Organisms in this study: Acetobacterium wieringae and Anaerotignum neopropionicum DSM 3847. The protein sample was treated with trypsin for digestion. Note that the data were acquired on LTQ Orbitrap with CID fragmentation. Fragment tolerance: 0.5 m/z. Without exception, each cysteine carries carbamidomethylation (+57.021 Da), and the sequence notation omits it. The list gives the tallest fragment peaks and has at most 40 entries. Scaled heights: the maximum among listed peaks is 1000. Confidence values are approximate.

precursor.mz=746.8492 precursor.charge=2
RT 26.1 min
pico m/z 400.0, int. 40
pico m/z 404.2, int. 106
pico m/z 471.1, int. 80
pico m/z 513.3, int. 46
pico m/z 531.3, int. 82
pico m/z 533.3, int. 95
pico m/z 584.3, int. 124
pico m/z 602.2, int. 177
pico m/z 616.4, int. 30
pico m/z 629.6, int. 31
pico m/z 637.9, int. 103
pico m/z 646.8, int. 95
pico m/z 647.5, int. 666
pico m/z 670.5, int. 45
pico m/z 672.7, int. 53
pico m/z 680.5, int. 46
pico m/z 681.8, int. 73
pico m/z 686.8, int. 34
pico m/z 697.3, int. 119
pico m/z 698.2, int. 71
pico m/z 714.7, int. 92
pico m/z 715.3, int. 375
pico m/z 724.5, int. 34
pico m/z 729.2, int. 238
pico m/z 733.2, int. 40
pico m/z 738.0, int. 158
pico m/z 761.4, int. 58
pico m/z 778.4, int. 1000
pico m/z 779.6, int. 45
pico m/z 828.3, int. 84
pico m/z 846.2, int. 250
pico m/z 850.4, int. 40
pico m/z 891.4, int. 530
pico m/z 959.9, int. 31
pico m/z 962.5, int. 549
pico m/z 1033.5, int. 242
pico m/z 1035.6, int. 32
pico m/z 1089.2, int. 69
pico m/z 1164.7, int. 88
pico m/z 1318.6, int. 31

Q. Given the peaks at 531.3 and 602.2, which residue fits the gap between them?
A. Gap 70.9: alanine (A), residue mass 71.0.

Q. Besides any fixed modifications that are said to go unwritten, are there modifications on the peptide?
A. Modifications to report: none.

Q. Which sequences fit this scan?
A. LSQMAAIMNENDR (confidence 99%)

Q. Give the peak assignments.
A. y3 (404.2), y4 (533.3), y5 (647.5), y6 (778.4), y7 (891.4), y8 (962.5), y9 (1033.5), y10 (1164.7), y11++ (646.8), b5 (531.3), b6 (602.2), b7 (715.3), b8 (846.2), b12 (1318.6), y6-NH3 (761.4), y11-H2O++ (637.9), b5-H2O (513.3), b6-H2O (584.3), b7-H2O (697.3), b8-H2O (828.3), prec-H2O++ (738.0), y6 iso1 (779.6)